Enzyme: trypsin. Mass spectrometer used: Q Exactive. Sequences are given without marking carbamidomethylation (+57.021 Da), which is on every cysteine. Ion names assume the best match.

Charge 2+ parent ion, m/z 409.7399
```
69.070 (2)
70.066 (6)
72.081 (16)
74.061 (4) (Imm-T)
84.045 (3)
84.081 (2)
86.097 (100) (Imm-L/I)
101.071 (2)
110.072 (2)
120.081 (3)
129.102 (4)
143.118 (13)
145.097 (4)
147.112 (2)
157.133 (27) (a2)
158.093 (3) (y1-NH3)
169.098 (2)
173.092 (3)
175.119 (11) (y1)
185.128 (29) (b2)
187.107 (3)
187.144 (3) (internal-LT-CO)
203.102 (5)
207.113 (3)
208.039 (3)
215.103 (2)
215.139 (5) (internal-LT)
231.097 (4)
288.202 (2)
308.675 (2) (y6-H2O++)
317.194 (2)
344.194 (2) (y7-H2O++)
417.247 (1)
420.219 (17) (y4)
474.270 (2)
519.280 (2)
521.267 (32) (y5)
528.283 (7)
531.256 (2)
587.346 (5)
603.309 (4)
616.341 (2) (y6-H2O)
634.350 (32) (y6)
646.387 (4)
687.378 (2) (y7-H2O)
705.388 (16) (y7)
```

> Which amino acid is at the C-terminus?
Arginine, written R.

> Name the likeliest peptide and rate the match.
IALTGSTR
How sure: 99%

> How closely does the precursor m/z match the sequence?
A theoretical m/z of 409.7402 puts the error at -0.6 ppm.

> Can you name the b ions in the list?
b2.

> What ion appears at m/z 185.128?
m/z 185.128 is b2: the first 2 residues (IA), charge 1+.

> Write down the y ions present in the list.
y1, y4, y5, y6 and y7.